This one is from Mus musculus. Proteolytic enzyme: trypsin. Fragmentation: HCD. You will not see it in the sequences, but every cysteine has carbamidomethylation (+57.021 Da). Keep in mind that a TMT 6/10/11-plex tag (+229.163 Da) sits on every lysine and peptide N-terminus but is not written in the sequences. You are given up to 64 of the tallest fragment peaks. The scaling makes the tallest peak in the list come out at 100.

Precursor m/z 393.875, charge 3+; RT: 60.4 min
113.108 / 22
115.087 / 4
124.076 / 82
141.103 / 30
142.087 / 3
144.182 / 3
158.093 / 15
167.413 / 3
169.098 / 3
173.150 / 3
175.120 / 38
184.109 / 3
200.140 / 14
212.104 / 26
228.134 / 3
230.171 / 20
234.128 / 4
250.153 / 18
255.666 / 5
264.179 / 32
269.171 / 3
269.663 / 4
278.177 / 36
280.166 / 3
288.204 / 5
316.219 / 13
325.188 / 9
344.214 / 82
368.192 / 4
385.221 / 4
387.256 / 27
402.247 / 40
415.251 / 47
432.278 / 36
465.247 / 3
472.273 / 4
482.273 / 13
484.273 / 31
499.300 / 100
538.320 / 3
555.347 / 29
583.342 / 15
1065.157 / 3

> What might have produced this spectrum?
NAS[Phospho]VPNLR
Conf.: very high, 99%

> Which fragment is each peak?
158.093 → y1-NH3
175.120 → y1
184.109 → int PN-CO
200.140 → int NL-CO
212.104 → int PN
228.134 → int NL
230.171 → intact tag
250.153 → y4 2+
288.204 → y2
316.219 → a1
325.188 → int PNL
344.214 → b1
385.221 → y3-NH3
387.256 → a2
402.247 → y3
415.251 → b2
482.273 → y4-NH3
484.273 → b3-H3PO4
499.300 → y4
583.342 → b4-H3PO4

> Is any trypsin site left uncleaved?
No missed sites.

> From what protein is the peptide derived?
Mitochondrial fission regulator 1-like (Mtfr1l, Q9CWE0), residues 98 to 105.

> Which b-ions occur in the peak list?
b1 and b2.

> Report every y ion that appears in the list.
y1, y2, y3 and y4.